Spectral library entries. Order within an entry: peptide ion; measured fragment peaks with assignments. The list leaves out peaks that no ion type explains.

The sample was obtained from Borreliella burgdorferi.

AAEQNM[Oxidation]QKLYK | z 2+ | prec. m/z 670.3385
[310.177,999] = y2;
[638.340,840] = prec-CH4SO^2;
[143.082,710] = b2;
[129.102,624] = y1-H2O;
[147.113,622] = y1;
[423.261,470] = y3;
[876.496,447] = y7-CH4SO;
[115.087,388] = a2;
[940.496,359] = y7;
[966.500,304] = b9-CH4SO;
[130.086,291] = y1-NH3;
[1004.554,261] = y8-CH4SO;
[240.099,244] = internal EQ-H2O;
[590.297,244] = y9-H2O^2;
[599.302,244] = y9^2;
[136.076,230] = immonium Y;
[1030.502,226] = b9;
[102.055,222] = immonium E;
[272.124,210] = b3;
[1051.530,205] = y8-NH3;
[1068.552,199] = y8;
[679.419,187] = y5;
[526.267,186] = y8-NH3^2;
[1197.596,176] = y9;
[1133.599,174] = y9-CH4SO;
[551.357,161] = y4;
[826.453,158] = y6;
[258.109,138] = internal EQ;
[101.071,116] = immonium Q;
[534.781,107] = y8^2
How sure: 0.99

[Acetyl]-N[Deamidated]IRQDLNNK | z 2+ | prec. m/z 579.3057
[670.328,999] = b5;
[129.102,943] = y1-H2O;
[897.456,609] = b7;
[783.412,418] = b6;
[86.097,358] = immonium L/I;
[84.081,294] = immonium K-NH3;
[147.113,294] = y1;
[570.793,285] = prec-NH3^2;
[261.156,274] = y2;
[1011.499,251] = b8;
[200.139,224] = internal LN-CO;
[244.130,196] = y2-NH3;
[130.086,177] = y1-NH3;
[653.302,140] = b5-NH3;
[488.283,137] = y4;
[983.507,127] = y8-NH3;
[869.460,121] = y7-H2O;
[87.055,119] = immonium N;
[880.430,114] = b7-NH3;
[427.242,110] = b3;
[228.135,108] = internal LN
How sure: 0.90